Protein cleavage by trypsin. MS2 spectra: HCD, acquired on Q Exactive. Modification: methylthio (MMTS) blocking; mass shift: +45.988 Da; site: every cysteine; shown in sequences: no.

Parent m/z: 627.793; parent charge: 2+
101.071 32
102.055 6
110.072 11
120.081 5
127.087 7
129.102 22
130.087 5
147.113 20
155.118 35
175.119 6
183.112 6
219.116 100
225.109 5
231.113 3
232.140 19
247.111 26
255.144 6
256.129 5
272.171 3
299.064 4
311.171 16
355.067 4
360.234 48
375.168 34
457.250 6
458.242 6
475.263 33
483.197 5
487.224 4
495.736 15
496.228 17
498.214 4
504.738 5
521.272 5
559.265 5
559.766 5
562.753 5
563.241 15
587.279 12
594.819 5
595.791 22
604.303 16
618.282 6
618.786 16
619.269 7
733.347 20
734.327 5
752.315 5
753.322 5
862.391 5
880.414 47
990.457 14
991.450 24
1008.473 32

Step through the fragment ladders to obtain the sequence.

The neutral mass of the precursor (m/z 627.793, 2+) is 1253.571 Da.

y ions in order from the C-terminus, measured from water plus a proton (19.018):
y1 147.113: +128.095 = K
y3 360.234: +213.121 = a gap that could be G + R, or N + V
y4 475.263: +115.029 = tentatively D
y5 604.303: +129.040 = E
y6 733.347: +129.044 = E
y7 880.414: +147.067 = F
y8 1008.473: +128.059 = Q
Subtract the last y ion from the whole peptide (MH+): 246.11 = a gap that could be M(+15.99) + V

Reading from the N-terminal end, the b series starts at a proton (1.007):
b2 247.111: +246.104 = a gap that could be M(+15.99) + V
b3 375.168: +128.057 = Q

What the steps support is (246.104 Da)QFEE(115.029 Da)(213.121 Da)K; they leave the rest open.

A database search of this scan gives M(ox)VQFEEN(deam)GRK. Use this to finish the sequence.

246.104: M(ox)V, 246.104 by calculation
115.029: N(deam), 115.027 by calculation
213.121: GR, 213.123 by calculation
Its calculated mass is 1253.571 Da, and the precursor gives 1253.571.

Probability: 99%
Fragment assignments:
| m/z | ion |
|---|---|
| 101.071 | imm(Q) |
| 102.055 | imm(E) |
| 120.081 | imm(F) |
| 129.102 | y(1)-H2O |
| 130.087 | y(1)-NH3 |
| 147.113 | y(1) |
| 183.112 | b(2)-CH4SO |
| 219.116 | a(2) |
| 247.111 | b(2) |
| 311.171 | b(3)-CH4SO |
| 360.234 | y(3) |
| 375.168 | b(3) |
| 457.250 | y(4)-H2O |
| 458.242 | b(4)-CH4SO |
| 475.263 | y(4) |
| 495.736 | y(8)-H2O++ |
| 496.228 | y(8)-NH3++ |
| 504.738 | y(8)++ |
| 587.279 | y(5)-NH3 |
| 595.791 | p-CH4SO++ |
| 604.303 | y(5) |
| 618.786 | p-H2O++ |
| 733.347 | y(6) |
| 880.414 | y(7) |
| 990.457 | y(8)-H2O |
| 991.450 | y(8)-NH3 |
| 1008.473 | y(8) |